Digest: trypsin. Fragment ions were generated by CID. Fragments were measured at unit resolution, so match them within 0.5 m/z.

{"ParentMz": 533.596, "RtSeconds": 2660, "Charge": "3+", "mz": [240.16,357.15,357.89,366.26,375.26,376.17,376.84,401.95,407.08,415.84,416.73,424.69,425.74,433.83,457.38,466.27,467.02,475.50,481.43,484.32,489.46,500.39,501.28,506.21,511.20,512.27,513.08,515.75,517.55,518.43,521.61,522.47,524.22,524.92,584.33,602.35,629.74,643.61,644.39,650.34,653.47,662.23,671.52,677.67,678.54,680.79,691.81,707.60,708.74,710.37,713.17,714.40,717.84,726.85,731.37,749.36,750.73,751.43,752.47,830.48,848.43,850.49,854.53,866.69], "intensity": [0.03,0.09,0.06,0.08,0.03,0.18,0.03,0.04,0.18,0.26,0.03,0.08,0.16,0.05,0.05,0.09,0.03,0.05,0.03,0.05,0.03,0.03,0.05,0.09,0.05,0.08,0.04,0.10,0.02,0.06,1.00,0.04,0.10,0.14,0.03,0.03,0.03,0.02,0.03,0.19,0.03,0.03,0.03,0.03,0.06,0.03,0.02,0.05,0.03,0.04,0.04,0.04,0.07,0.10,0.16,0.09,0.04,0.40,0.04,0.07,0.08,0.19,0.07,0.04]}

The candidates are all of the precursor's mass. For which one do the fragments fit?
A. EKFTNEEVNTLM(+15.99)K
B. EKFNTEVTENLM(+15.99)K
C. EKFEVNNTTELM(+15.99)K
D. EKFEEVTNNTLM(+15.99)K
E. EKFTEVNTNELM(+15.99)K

(B)
A count of matched b and y ions gives 10 for A, 15 for B, 5 for C, 5 for D and 11 for E.

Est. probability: 0.99
Peak assignments: 240.16 b2-18; 366.26 b6-18^2+; 375.26 b6^2+; 376.17 y6^2+; 415.84 b7-18^2+; 424.69 b7^2+; 425.74 y7^2+; 466.27 b8-18^2+; 501.28 b4-18; 602.35 b5-18; 650.34 y5; 731.37 b6-18; 749.36 b6; 751.43 y6; 752.47 y6 13C; 848.43 b7; 850.49 y7